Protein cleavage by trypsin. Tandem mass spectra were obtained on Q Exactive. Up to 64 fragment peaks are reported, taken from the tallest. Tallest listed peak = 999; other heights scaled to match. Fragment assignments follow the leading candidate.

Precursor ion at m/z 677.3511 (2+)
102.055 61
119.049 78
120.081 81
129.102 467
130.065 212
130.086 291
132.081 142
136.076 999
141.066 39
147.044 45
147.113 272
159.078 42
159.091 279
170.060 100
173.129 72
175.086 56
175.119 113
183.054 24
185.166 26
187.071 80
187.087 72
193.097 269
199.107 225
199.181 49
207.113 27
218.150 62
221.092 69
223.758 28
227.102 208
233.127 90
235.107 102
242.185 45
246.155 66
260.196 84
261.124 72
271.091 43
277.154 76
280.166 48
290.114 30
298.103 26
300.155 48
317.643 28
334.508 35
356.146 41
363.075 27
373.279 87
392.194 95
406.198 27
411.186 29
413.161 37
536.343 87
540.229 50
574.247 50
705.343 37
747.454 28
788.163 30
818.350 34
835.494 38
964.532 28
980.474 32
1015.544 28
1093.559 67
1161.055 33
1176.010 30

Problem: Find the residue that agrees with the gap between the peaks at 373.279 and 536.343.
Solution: Gap of 163.064 observed, consistent with residue mass 163.063 for tyrosine (Y).

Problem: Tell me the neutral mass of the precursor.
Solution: M = (m/z − 1.00728) × 2 = 1352.688 Da.

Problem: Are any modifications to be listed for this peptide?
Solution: None to report.

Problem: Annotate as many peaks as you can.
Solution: 147.113 is y1; 260.196 is y2; 373.279 is y3; 536.343 is y4; 835.494 is y7; 964.532 is y8; 261.124 is b2; 818.350 is b7; 129.102 is y1-H2O; 130.086 is y1-NH3; 242.185 is y2-H2O; 233.127 is a2; 300.155 is int GEL; 356.146 is int PEE; 406.198 is int ELY; 102.055 is imm. E; 136.076 is imm. Y

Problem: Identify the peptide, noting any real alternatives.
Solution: YPEEGELYLLK - 99%

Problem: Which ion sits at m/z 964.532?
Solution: m/z 964.532 is labelled y8, which refers to the last 8 residues (EGELYLLK), charge 1+.

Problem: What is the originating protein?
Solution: Tetratricopeptide repeat family protein (BG04_1233, A0A0B6AFV6), residues 62 to 72.

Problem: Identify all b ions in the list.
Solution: b2 and b7.